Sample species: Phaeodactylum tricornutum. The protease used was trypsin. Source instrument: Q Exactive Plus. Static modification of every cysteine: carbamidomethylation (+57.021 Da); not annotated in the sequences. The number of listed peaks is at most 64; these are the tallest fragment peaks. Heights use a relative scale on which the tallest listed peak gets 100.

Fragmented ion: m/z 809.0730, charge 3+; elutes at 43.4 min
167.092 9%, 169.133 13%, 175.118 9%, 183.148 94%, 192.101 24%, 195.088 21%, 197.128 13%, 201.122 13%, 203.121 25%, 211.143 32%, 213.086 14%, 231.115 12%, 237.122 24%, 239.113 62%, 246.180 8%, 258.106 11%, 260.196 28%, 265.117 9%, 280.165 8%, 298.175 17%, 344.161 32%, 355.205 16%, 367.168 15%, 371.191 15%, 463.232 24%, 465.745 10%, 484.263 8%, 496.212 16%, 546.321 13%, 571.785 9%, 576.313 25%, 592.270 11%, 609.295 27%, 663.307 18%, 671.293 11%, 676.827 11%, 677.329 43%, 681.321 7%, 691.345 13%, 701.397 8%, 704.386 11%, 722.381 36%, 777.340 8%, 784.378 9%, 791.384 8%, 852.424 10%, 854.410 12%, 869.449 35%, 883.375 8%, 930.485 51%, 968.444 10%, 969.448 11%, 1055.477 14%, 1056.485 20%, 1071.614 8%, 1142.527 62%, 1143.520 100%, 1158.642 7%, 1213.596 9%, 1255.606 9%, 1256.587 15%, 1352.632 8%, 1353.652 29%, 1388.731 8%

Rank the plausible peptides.
THQELIFPVM(+15.99)APDPEKNSDIK
Reliability: firm, 99%

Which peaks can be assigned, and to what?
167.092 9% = ?, 169.133 13% = ?, 175.118 9% = ?, 183.148 94% = ?, 192.101 24% = ?, 195.088 21% = ?, 197.128 13% = ?, 201.122 13% = ?, 203.121 25% = ?, 211.143 32% = ?, 213.086 14% = ?, 231.115 12% = ?, 237.122 24% = ?, 239.113 62% = b2, 246.180 8% = ?, 258.106 11% = ?, 260.196 28% = y2, 265.117 9% = ?, 280.165 8% = ?, 298.175 17% = ?, 344.161 32% = int. PVM(+15.99), 355.205 16% = ?, 367.168 15% = b3, 371.191 15% = int. QEL, 463.232 24% = ?, 465.745 10% = y8^2, 484.263 8% = ?, 496.212 16% = b4, 546.321 13% = ?, 571.785 9% = y10^2, 576.313 25% = ?, 592.270 11% = b5-NH3, 609.295 27% = b5, 663.307 18% = ?, 671.293 11% = int. PEKNSD, 676.827 11% = ?, 677.329 43% = ?, 681.321 7% = int. PDPEKN, 691.345 13% = ?, 701.397 8% = ?, 704.386 11% = y6, 722.381 36% = b6, 777.340 8% = ?, 784.378 9% = ?, 791.384 8% = ?, 852.424 10% = y15^2, 854.410 12% = ?, 869.449 35% = b7, 883.375 8% = ?, 930.485 51% = y8, 968.444 10% = ?, 969.448 11% = ?, 1055.477 14% = ?, 1056.485 20% = ?, 1071.614 8% = ?, 1142.527 62% = ?, 1143.520 100% = ?, 1158.642 7% = ?, 1213.596 9% = y11, 1255.606 9% = ?, 1256.587 15% = ?, 1352.632 8% = ?, 1353.652 29% = ?, 1388.731 8% = ?
Probably mixed in: YTPISSNYDIGCVK, 2+, precursor 808.88. Ions: y2 at 246.180, b2 at 265.117, y4 at 463.232, y5 at 576.313, y6 at 691.345, y8 at 968.444, y9 at 1055.477